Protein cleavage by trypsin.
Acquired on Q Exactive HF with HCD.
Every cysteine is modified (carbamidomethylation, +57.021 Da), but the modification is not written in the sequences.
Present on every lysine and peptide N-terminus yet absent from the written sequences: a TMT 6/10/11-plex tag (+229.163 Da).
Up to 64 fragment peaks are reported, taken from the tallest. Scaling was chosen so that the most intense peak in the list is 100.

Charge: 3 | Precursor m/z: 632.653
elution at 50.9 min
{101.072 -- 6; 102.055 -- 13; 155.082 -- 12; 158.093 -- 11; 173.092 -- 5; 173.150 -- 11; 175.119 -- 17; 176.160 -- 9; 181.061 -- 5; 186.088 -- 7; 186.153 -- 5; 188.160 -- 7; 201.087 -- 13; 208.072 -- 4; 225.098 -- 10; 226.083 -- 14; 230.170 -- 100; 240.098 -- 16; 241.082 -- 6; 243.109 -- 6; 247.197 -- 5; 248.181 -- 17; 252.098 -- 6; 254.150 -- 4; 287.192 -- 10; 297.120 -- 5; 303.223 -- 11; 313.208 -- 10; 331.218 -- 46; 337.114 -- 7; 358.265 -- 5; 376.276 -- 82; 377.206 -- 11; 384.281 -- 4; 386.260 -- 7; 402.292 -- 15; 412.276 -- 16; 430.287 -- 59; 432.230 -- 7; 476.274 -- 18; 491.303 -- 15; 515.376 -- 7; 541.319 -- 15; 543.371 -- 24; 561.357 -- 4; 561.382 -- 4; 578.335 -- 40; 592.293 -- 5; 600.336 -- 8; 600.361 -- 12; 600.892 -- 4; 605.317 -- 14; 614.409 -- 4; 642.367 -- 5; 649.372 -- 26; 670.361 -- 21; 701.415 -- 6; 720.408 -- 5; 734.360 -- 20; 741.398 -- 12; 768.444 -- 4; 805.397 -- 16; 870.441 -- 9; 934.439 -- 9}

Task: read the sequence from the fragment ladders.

The precursor ion at m/z 632.653 carries charge 3+, so its neutral mass is 1894.937 Da.

y ions, from the C-terminus, starting at water plus a proton (19.018):
y1 376.276: +357.258 = K(+229.16)
y2 491.303: +115.027 = D
y3 578.335: +87.032 = S
y4 649.372: +71.037 = A
y5 720.408: +71.036 = A
Final y -> MH+: 1175.54 = an unassigned stretch

b ions: N-terminus first, starting mass one proton (1.007):
b1 377.206: +376.199 = M(+15.99) with the terminal +229.16
b2 476.274: +99.068 = V
b3 605.317: +129.043 = E
b4 734.360: +129.043 = E
b5 805.397: +71.037 = A
b6 934.439: +129.042 = E

The complement of y 720.408 lies 242.10 from b 934.439: tentatively N + Q, order unknown

Together the steps give M[Oxidation]VEEAE[gap 242.10]AASDK, with each open stretch written as its mass.

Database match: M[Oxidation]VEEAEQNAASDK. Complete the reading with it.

- QN: calculated 242.102, observed 242.10
Total: 1894.935 Da calculated, 1894.937 Da from the precursor.

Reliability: 0.99
Fragment ions:
imm(Q) 101.07
imm(E) 102.06
whole tag 230.17
y1-H2O 358.27
y1 376.28
b1 377.21
b2-CH4SO 412.28
b2 476.27
y2 491.30
b3-CH4SO 541.32
y3 578.34
b3 605.32
y4 649.37
b4-CH4SO 670.36
y5 720.41
b4 734.36
b5-CH4SO 741.40
b5 805.40
b6-CH4SO 870.44
b6 934.44